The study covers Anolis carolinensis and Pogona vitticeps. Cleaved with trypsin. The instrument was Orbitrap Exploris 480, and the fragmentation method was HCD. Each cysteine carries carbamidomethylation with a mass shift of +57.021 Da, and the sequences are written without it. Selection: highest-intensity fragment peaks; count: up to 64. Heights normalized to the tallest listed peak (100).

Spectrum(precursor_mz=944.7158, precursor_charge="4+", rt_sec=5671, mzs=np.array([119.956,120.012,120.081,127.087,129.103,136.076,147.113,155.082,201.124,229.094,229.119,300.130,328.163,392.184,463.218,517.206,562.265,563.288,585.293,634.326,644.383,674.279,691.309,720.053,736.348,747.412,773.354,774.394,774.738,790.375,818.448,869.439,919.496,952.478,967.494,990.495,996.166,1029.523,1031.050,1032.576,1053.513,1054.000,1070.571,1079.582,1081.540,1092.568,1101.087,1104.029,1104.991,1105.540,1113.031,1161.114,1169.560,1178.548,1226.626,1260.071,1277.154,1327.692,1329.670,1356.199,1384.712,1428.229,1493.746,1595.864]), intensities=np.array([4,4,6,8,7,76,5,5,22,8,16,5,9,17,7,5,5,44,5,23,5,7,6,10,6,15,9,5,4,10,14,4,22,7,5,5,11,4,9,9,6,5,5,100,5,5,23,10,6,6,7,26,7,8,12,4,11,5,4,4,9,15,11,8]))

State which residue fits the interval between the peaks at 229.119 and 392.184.
The step is 163.065; tyrosine (Y) has residue mass 163.063 and matches it.

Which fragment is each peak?
* 127.087 = int PG-CO
* 129.103 = y1-H2O+
* 136.076 = immonium Y
* 147.113 = y1+
* 155.082 = int PG
* 201.124 = a2+
* 229.094 = int NN
* 229.119 = b2+
* 300.130 = int ANN
* 328.163 = int NNV
* 392.184 = b3+
* 463.218 = b4+
* 563.288 = y5+
* 634.326 = y6+
* 674.279 = b6-NH3+
* 691.309 = b6+
* 720.053 = y20+++
* 747.412 = y7+
* 773.354 = b7-NH3+
* 790.375 = b7+
* 818.448 = y8+
* 919.496 = y9+
* 952.478 = y27+++
* 996.166 = y28+++
* 1031.050 = y19++
* 1032.576 = y10+
* 1070.571 = y20-H2O++
* 1079.582 = y20++
* 1161.114 = y21++
* 1226.626 = y22++
* 1277.154 = y23++
* 1327.692 = y24++
* 1356.199 = y25++
* 1384.712 = y26++
* 1428.229 = y27++
* 1493.746 = y28++

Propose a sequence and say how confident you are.
DLYANNVMSGGTTMYPGIADRMQKEITALAPSTMK
ID confidence: confident, 99%